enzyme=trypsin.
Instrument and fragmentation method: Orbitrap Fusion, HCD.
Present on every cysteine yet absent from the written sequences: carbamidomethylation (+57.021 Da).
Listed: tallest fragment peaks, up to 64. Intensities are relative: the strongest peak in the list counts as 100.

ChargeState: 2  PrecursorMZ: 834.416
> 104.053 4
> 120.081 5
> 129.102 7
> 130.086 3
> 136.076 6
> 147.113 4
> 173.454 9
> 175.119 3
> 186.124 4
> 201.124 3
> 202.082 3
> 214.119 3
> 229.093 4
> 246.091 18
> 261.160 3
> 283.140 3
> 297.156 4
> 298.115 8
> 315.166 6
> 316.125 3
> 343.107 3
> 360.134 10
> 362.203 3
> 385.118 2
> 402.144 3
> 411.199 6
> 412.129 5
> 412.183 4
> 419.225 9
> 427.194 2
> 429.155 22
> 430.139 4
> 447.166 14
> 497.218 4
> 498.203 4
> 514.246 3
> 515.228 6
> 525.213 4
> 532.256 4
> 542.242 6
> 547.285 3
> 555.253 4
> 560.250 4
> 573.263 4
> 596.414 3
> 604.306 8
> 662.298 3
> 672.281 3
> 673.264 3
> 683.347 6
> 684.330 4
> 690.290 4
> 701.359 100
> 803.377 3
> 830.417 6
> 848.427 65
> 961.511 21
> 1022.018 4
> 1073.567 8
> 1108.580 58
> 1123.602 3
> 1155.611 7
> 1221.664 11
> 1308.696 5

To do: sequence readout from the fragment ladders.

With m/z 834.416 and charge 2+, the precursor has a neutral mass of 1666.817 Da.

Reading from the C-terminal end, the y series starts at water plus a proton (19.018):
y1 147.113: +128.095 = K
y3 362.203: +215.090 = a gap, perhaps N + T, or Q + S
y4 419.225: +57.022 = G
y5 547.285: +128.060 = Q
y6 604.306: +57.021 = G
y7 701.359: +97.053 = P
y8 848.427: +147.068 = F
y9 961.511: +113.084 = L/I
y10 1108.580: +147.069 = F
y11 1221.664: +113.084 = L/I
y12 1308.696: +87.032 = S
Last y -> MH+ (whole peptide): 359.13 = an unread stretch

b series, read from the N-terminus, beginning at a proton (1.007):
b2 246.091: +245.084 = a gap, perhaps M + N
b3 360.134: +114.043 = N
b4 447.166: +87.032 = S
b5 560.250: +113.084 = L/I

Sequence with mass gaps: [245.084 Da]NSLFLFPGQG[215.090 Da]K. L stands for leucine or isoleucine, which have the same mass.

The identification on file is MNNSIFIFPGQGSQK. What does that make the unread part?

245.084 Da is MN, whose residues add up to 245.083.
215.090 Da is SQ, whose residues add up to 215.091.
Whole peptide: calculated 1666.814 Da, measured 1666.817.

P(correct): 99%
Annotation: 701.359 -> y7, 848.427 -> y8, 1108.580 -> y10, 429.155 -> b4-H2O, 961.511 -> y9, 246.091 -> b2, 447.166 -> b4, 1221.664 -> y11, 360.134 -> b3, 419.225 -> y4, 604.306 -> y6, 298.115 -> internal-NNS-H2O, 129.102 -> y1-H2O, 542.242 -> b5-H2O, 683.347 -> y7-H2O, 830.417 -> y8-H2O, 315.166 -> internal-NSI, 1308.696 -> y12, 120.081 -> immonium F, 532.256 -> a5, 147.113 -> y1, 555.253 -> internal-PGQGSQ, 430.139 -> b4-NH3, 297.156 -> internal-NSI-H2O, 229.093 -> internal-NN, 104.053 -> immonium M, 684.330 -> y7-NH3, 560.250 -> b5, 690.290 -> b6-NH3, 202.082 -> internal-NS, 261.160 -> internal-IF, 343.107 -> b3-NH3, 316.125 -> internal-NNS, 130.086 -> y1-NH3, 283.140 -> internal-PGQ, 201.124 -> internal-SI, 547.285 -> y5, 362.203 -> y3, 803.377 -> b7-NH3, 427.194 -> internal-PGQGS